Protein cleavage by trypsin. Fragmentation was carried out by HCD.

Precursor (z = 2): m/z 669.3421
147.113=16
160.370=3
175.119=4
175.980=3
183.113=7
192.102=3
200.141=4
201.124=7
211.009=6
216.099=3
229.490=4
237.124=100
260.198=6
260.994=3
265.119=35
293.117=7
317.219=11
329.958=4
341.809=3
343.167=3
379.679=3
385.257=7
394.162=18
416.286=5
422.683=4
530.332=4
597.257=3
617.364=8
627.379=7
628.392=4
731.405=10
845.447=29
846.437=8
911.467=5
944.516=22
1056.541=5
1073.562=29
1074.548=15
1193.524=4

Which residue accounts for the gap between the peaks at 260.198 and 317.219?
They sit 57.021 apart, and that matches glycine (G) (residue mass 57.021).

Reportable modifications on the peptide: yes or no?
No, there is none to report.

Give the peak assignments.
147.113 y1, 237.124 a2, 260.198 y2, 265.119 b2, 317.219 y3, 394.162 b3, 416.286 y4, 530.332 y5, 617.364 y6, 731.405 y7, 845.447 y8, 944.516 y9, 1056.541 y10-NH3, 1073.562 y10

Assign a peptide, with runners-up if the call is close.
TYEVNNSNVGIK (almost certain)

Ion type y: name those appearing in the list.
y1, y2, y3, y4, y5, y6, y7, y8, y9 and y10.

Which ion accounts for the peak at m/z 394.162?
Ion: b3. m/z: 394.162. Corresponds to the first 3 residues (TYE), charge 1+.

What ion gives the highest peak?
The ion a2 accounts for m/z 237.124: the first 2 residues (TY), charge 1+, minus CO.